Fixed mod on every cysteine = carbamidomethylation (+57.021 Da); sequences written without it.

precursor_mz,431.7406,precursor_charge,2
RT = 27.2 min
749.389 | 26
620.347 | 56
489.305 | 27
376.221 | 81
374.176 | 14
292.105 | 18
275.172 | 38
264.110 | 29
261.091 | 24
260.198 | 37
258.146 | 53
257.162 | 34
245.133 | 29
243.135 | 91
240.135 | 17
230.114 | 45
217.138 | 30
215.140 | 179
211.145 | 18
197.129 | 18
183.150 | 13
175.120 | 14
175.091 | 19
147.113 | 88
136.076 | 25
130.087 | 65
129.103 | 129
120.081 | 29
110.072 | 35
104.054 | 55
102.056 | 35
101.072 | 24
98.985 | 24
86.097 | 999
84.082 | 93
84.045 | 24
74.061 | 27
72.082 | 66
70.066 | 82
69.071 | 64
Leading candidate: IEMLTQK
Probability correct: 99%
Modifications: none | Monoisotopic mass: 861.4630 Da | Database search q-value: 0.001 | Residues whose order the peaks leave open: none
Explained peaks:
147.113: y1
275.172: y2
376.221: y3
489.305: y4
620.347: y5
749.389: y6
243.135: b2
374.176: b3
129.103: y1-H2O
130.087: y1-NH3
257.162: y2-H2O
258.146: y2-NH3
215.140: a2
217.138: int ML-CO
230.114: int TQ
245.133: int ML
261.091: int EM
74.061: imm. T
84.045: imm. E-H2O
84.082: imm. K-NH3
86.097: imm. L/I
101.072: imm. Q
102.056: imm. E
104.054: imm. M

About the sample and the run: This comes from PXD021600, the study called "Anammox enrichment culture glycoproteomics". Species listed for the study: Candidatus Kuenenia stuttgartensis and Candidatus Brocadia sapporoensis. Recorded for this sample: material: enrichment culture biomass. Cleavage enzyme: trypsin. Which instrument and fragmentation? Q Exactive and HCD.